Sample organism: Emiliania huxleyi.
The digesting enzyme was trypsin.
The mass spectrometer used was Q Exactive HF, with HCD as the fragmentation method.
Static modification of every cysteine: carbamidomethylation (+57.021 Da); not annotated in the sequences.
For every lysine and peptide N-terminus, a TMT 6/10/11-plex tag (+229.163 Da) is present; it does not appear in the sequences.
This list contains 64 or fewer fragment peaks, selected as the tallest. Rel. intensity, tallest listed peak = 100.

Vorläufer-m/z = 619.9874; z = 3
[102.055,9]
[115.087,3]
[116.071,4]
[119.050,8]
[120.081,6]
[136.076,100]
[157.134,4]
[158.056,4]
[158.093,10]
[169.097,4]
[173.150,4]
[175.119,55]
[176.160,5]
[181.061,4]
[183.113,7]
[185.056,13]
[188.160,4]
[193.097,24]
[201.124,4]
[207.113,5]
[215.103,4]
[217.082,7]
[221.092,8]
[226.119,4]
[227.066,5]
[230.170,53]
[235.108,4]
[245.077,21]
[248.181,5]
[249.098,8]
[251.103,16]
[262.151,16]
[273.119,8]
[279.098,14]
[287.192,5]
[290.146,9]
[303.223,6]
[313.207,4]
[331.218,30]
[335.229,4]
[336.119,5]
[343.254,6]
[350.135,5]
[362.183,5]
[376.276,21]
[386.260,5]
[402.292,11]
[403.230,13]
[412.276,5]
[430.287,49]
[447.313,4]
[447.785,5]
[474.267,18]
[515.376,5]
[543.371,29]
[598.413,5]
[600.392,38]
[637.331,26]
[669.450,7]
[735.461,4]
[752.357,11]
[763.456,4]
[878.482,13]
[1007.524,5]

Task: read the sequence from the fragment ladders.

Precursor m/z = 619.9874, charge = 3+, neutral mass = 1856.940 Da.

We read the y series from the C-terminus, starting from water plus a proton (19.018):
y1 175.119: +156.101 = R
y2 290.146: +115.027 = D
y3 403.230: +113.084 = L/I
y4 474.267: +71.037 = A
y5 637.331: +163.064 = Y
y6 752.357: +115.026 = D
Delta mass, final y ion to intact peptide (MH+): 1105.59 = a gap (residues unknown)

b series read N-terminus first; origin at a proton (1.007):
b1 331.218: +330.211 = T with the terminal +229.16
b2 430.287: +99.069 = V
b3 543.371: +113.084 = L/I
b4 600.392: +57.021 = G
b5 763.456: +163.064 = Y
b6 878.482: +115.026 = D
b7 1007.524: +129.042 = E

Joining the ladders at b 1007.524 and y 752.357: 99.07 = V

The peptide assignment is TVIGYDEVDYAIDR, for which the calculated mass is 1856.936 Da. The mass differences alone cannot distinguish L from I.

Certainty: almost certain
Fragment assignments: 136.076 -> Imm-Y, 175.119 -> y1+, 230.170 -> tag ion, 430.287 -> b2+, 600.392 -> b4+, 331.218 -> b1+, 543.371 -> b3+, 637.331 -> y5+, 193.097 -> int GY-CO, 245.077 -> int DE, 474.267 -> y4+, 251.103 -> int YD-CO, 279.098 -> int YD, 403.230 -> y3+, 878.482 -> b6+, 752.357 -> y6+, 402.292 -> a2+, 158.093 -> y1-NH3+, 102.055 -> Imm-E, 290.146 -> y2+, 221.092 -> int GY, 273.119 -> y2-NH3+, 217.082 -> int DE-CO, 303.223 -> a1+, 412.276 -> b2-H2O+, 336.119 -> int GYD, 227.066 -> int DE-H2O, 350.135 -> int DYA, 207.113 -> int YA-CO, 1007.524 -> b7+, 515.376 -> a3+, 735.461 -> a5+, 763.456 -> b5+, 235.108 -> int YA, 215.103 -> int VD